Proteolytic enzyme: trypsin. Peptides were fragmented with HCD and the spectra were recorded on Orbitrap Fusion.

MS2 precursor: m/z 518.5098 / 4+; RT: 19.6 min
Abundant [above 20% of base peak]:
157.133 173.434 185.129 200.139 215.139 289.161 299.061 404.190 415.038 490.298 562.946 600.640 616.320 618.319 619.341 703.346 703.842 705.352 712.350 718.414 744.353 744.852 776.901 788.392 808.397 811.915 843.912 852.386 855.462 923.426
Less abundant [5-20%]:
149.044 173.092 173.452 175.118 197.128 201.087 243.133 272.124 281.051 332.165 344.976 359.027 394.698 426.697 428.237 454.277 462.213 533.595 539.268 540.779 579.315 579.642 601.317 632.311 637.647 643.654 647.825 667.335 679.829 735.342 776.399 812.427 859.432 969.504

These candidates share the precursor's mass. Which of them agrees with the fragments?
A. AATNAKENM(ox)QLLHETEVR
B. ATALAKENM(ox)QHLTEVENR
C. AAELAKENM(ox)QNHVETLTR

Option: C; peptide: AAELAKENM(ox)QNHVETLTR. Match counts for b and y ions: 3 for A, 4 for B and 17 for C.

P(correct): 0.99
Peak identities: 175.118: y1, 272.124: b3, 428.237: y7 2+, 490.298: y4, 539.268: y13 3+, 540.779: y9-NH3 2+, 562.946: y14 3+, 600.640: y15 3+, 619.341: y5, 643.654: y16 3+, 647.825: y11-CH4SO 2+, 667.335: y17 3+, 679.829: y11 2+, 712.350: y12-CH4SO 2+, 718.414: y6, 735.342: y12-H2O 2+, 744.353: y12 2+, 744.852: y12 2+ M+1, 776.399: y13-CH4SO 2+, 776.901: y13-CH4SO 2+ M+1, 808.397: y13 2+, 811.915: y14-CH4SO 2+, 843.912: y14 2+, 855.462: y7, 969.504: y8
Likely interfering peptide: IAM(ox)STLDGGR [z=2] - 185.129: b2, 289.161: y3, 332.165: b3, 404.190: y4, 618.319: y6, 705.352: y7, 852.386: y8, 923.426: y9